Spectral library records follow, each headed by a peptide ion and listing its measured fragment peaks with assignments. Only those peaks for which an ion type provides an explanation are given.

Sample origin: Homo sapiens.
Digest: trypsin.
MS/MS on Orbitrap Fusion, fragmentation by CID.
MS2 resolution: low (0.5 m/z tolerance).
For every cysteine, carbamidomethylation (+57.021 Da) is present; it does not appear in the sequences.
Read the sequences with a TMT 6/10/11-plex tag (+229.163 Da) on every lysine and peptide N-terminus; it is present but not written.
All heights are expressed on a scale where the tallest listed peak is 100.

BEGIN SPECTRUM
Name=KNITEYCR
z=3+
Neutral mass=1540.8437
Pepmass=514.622
mz | height | label
294.33 | 18 | b1^2
351.27 | 34 | b2^2
407.72 | 49 | b3^2
458.43 | 52 | b4^2
498.37 | 100 | y3
508.83 | 96 | p-H2O^3
523.00 | 74 | b5^2
604.58 | 75 | b6^2
627.29 | 15 | y4
684.55 | 80 | b7^2
728.15 | 31 | y5
END SPECTRUM
Reliability: 0.99